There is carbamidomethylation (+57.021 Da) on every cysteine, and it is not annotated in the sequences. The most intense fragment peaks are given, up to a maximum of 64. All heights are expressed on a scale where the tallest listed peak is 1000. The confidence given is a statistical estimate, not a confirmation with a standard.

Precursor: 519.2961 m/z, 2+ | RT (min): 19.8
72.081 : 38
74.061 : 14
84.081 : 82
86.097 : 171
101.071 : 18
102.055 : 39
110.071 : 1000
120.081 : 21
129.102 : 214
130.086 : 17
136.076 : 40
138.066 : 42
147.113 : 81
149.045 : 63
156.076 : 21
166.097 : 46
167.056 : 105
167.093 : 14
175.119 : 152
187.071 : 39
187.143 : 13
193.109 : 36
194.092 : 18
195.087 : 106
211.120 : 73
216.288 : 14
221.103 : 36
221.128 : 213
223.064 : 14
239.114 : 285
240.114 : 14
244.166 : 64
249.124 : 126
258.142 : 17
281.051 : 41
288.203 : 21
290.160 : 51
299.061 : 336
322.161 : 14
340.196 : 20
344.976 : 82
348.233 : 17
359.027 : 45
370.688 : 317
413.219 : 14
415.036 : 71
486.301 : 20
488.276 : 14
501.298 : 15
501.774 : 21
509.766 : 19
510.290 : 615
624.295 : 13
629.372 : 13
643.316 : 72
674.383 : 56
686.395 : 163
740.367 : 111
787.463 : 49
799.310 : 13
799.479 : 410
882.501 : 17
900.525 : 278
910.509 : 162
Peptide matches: {"HTLGNQVIR": "99%"}
Molecular formula: C44H76N16O13
Calculated mass: 1036.5778 Da
Precursor error: -0.1 ppm
Explained intensity: 52%
Bond coverage: 6 of 8
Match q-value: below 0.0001
Observed mass: 1036.578 Da
Order not fixed by the main ion series: N5-V7
Assigned peaks:
175.119,y1 +R
288.203,y2 +I
629.372,y5 +NQV
686.395,y6 +G
799.479,y7 +L
900.525,y8 +T
239.114,b2 +HT
221.103,b2-H2O
211.120,a2
510.290,precursor-H2O²⁺
72.081,immonium V
74.061,immonium T
86.097,immonium L/I
101.071,immonium Q
110.071,immonium H

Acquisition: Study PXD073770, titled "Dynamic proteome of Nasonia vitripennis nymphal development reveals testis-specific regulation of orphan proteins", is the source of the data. The sample under study is from Nasonia vitripennis. Digest: trypsin. The measurements were made on Q Exactive HF.